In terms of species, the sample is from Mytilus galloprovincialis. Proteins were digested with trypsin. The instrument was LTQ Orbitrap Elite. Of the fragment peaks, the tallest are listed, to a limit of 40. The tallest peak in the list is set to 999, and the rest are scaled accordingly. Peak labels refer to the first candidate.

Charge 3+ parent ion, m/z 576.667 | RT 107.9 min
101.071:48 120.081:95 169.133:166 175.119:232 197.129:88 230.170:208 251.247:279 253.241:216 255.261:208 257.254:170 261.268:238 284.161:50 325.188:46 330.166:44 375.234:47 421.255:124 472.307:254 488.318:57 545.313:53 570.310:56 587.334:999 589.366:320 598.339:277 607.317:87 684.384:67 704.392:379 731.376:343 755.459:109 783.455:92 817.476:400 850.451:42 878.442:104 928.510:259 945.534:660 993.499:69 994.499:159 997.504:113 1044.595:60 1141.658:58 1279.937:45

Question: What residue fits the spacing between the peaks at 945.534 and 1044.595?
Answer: A difference of 99.061 is observed; it matches valine (V), residue mass 99.068.

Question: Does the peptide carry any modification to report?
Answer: Yes, record a TMT 6/10/11-plex tag on K2.

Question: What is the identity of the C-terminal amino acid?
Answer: Arginine, i.e. R.

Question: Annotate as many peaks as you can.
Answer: {"175.12": "y1", "375.23": "y3", "488.32": "y4", "589.37": "y5", "704.39": "y6", "817.48": "y7", "945.53": "y8", "1044.60": "y9", "1141.66": "y10", "472.31": "b2", "587.33": "b3", "684.38": "b4", "783.46": "b5", "570.31": "b8^2+", "928.51": "y8-NH3", "755.46": "a5", "169.13": "PV-CO internal", "197.13": "PV internal", "325.19": "PVQ internal", "330.17": "LDT internal", "101.07": "immonium Q", "230.17": "cleaved tag"}

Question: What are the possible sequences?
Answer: NK[TMT6plex]DPVQLDTLSIR
Certainty: 0.99
Alternative assignments: none

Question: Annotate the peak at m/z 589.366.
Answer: At m/z 589.366: y5, corresponding to the last 5 residues (TLSIR), charge 1+.

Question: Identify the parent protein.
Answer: Small nuclear ribonucleoprotein Sm D1 (MGAL_10B054828, A0A8B6FAI5), residues 49 to 61.

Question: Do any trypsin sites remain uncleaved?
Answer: The number of missed sites is 1: after K2.

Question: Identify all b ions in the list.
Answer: b2, b3, b4, b5 and b8.